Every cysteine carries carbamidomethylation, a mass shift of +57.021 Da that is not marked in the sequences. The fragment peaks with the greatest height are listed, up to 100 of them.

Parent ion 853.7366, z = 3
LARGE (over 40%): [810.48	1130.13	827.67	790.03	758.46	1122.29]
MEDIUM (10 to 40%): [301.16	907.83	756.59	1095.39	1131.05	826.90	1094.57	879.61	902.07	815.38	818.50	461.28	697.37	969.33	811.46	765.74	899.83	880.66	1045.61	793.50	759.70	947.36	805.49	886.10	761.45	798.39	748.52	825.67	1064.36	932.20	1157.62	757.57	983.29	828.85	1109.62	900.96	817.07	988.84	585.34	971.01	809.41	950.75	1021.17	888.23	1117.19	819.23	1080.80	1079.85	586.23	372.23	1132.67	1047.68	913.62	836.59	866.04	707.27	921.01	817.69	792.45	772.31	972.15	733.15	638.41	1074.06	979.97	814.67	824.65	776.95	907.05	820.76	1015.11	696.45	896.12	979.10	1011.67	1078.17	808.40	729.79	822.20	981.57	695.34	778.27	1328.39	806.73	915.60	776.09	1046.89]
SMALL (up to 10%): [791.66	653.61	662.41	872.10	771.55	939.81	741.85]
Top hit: [Carbamyl]-EEMSQLTGQNSGDVNVEINVAPGK (prob. 35%); else anything else (prob. 65%)
Neutral mass: 2558.188 Da
Annotation: {"301.16": "y(3)", "372.23": "y(4)", "585.34": "y(6)", "653.61": "b(12)²⁺", "756.59": "y(15)²⁺", "761.45": "b(6)", "810.48": "y(8)-NH3", "811.46": "y(8)-NH3+i", "817.69": "b(15)²⁺", "827.67": "y(8)", "828.85": "y(8)+i", "1064.36": "y(21)²⁺", "1094.57": "b(20)²⁺"}

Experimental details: Material from Homo sapiens was analysed. Experimental condition: strain: 38HK (HPV38 E6/E7-transformed keratinocytes); material: nuclear protein extract; extract: tandem affinity purification (IgG then calmodulin). Protein digestion was performed with trypsin. Fragmentation was carried out by CID, with LTQ Orbitrap Elite as the instrument. Expect fragment mass errors of up to 0.5 m/z.